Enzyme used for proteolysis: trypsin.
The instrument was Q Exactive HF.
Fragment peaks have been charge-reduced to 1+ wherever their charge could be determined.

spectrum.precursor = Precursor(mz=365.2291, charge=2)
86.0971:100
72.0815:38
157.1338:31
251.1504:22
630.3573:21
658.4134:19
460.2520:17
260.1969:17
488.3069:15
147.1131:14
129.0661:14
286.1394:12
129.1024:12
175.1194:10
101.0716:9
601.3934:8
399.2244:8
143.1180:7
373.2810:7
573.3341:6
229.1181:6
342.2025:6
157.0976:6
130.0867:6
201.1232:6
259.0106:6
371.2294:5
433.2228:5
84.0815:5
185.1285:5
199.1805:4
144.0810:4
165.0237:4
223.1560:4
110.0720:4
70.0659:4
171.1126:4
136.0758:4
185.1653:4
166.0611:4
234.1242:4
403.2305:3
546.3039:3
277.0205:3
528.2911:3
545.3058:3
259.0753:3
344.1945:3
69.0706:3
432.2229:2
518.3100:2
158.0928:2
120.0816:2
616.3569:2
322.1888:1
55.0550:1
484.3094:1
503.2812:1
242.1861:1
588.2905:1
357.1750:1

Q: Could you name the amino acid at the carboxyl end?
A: K (lysine).

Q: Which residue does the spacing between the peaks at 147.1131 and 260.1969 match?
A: gap=113.0838; residue=leucine or isoleucine (L/I); residue mass=113.0841

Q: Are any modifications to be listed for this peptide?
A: No modifications to list.

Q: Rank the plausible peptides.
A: AGLDILK
Conf.: fairly confident
Also possible: AGIDLIK (doubtful)

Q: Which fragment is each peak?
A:
147.11,y1
260.20,y2
373.28,y3
488.31,y4
601.39,y5
658.41,y6
129.07,b2
357.18,b4
129.10,y1-H2O
130.09,y1-NH3
242.19,y2-H2O
101.07,a2
286.14,internal GLD
342.20,internal LDI
399.22,internal GLDI
84.08,immonium K-NH3
86.10,immonium L/I

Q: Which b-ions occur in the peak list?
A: b2 and b4.